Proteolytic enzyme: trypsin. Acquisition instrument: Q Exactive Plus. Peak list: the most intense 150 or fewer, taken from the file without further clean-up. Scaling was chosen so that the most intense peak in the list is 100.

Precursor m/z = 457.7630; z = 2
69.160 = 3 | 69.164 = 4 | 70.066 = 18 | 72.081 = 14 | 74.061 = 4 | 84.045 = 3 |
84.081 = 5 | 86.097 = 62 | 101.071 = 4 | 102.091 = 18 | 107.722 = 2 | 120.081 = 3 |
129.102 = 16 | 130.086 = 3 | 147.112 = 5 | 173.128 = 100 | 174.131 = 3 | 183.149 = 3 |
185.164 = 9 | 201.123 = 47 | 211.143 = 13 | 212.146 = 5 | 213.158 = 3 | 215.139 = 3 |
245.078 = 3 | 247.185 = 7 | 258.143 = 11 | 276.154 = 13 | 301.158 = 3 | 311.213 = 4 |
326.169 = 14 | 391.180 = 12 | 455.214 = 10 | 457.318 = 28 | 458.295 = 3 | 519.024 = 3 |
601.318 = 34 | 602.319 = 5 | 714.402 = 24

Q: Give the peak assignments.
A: y1 +K = 147.112 | y2 +E = 276.154 | y3 +D = 391.180 | y5 +PL = 601.318 | y5^2 = 301.158 | y6 +L = 714.402 | b2 +TV = 201.123 | y1-H2O = 129.102 | y1-NH3 = 130.086 | y2-H2O = 258.143 | a1 = 74.061 | a2 = 173.128 | int LP-CO = 183.149 | int VL-CO = 185.164 | int LP = 211.143 | int VL = 213.158 | int DE = 245.078 | int PLD = 326.169 | int PLDE = 455.214 | Imm-P = 70.066 | Imm-V = 72.081 | Imm-E-H2O = 84.045 | Imm-K-NH3 = 84.081 | Imm-L/I = 86.097 | a2 iso1 = 174.131 | y5 iso1 = 602.319

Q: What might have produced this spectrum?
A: TVLPLDEK
How sure: firm

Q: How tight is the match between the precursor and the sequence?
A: From the calculated m/z, 457.7633, an error of -0.7 ppm follows.

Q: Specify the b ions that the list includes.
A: b2.